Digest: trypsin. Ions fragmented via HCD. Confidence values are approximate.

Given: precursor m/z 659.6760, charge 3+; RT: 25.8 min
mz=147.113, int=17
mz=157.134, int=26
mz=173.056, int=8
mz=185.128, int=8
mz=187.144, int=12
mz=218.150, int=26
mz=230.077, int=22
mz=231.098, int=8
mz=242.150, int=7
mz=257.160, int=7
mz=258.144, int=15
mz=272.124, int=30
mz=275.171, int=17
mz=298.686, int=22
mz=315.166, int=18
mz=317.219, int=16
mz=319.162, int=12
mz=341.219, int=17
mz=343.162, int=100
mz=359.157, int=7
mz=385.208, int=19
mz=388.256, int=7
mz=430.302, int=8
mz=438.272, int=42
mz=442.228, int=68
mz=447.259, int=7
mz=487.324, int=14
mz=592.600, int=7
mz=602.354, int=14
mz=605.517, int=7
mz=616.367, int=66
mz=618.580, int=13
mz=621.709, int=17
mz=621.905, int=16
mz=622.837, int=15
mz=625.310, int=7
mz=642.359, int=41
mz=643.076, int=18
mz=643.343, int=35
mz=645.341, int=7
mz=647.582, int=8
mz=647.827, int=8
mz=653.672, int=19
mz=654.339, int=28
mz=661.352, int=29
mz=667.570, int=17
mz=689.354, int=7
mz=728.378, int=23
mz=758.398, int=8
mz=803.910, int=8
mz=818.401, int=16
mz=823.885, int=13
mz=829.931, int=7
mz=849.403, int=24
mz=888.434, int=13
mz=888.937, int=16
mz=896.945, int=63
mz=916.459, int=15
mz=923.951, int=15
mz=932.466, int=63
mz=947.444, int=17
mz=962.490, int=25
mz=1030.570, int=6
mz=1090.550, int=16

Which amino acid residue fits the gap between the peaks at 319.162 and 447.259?
The gap amounts to 128.097; the matching residue is lysine (K) at residue mass 128.095.

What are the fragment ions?
147.113: y(1) +K
319.162: y(3) +GD
447.259: y(4) +K
689.354: y(6) +NQ
818.401: y(7) +E
947.444: y(8) +E
803.910: y(13)++
896.945: y(15)++ +GE
932.466: y(16)++ +A
185.128: b(2) +LA
242.150: b(3) +G
1030.570: b(9)
829.931: b(14)++
888.434: y(15)-NH3++
923.951: y(16)-NH3++
157.134: a(2)
653.672: parent-H2O+++
888.937: y(15)-NH3++ isotope

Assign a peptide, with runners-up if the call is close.
- LAGEERVFKEENQKGDK 0.99

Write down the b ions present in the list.
b2, b3, b9 and b14.

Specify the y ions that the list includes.
y1, y3, y4, y6, y7, y8, y13, y15 and y16.